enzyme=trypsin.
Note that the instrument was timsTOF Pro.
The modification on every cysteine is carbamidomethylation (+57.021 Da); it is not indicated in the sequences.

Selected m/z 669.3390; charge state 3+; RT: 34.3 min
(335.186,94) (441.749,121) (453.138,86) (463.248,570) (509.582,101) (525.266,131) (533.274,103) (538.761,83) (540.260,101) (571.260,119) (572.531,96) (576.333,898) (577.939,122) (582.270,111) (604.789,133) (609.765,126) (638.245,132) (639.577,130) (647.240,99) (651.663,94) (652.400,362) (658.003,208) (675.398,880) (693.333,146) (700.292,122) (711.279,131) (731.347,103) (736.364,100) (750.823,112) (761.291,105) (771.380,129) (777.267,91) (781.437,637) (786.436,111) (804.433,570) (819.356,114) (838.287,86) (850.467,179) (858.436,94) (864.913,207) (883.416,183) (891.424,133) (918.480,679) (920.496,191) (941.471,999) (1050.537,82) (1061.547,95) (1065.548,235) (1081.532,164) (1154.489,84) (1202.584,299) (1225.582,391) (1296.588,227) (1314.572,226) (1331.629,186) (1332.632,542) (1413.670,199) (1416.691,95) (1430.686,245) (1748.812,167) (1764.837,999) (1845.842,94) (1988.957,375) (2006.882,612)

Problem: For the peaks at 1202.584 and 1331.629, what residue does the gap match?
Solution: A difference of 129.045 is observed; it matches glutamate (E), residue mass 129.043.

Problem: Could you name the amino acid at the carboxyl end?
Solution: Lysine, i.e. K.

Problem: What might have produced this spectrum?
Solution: KIPEALECFNEVIQSTK (very strong)

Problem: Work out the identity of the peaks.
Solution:
335.186,y3
463.248,y4
533.274,y9++
540.260,internal PEALE
576.333,y5
604.789,y10-NH3++
652.400,b6
675.398,y6
700.292,internal PEALEC
781.437,b7
786.436,y7-H2O
804.433,y7
918.480,y8
941.471,b8
1065.548,y9
1202.584,b10
1225.582,y10
1314.572,b11-NH3
1331.629,b11
1413.670,b12-NH3
1430.686,b12
1764.837,y15

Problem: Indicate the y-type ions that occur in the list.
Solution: y3, y4, y5, y6, y7, y8, y9, y10 and y15.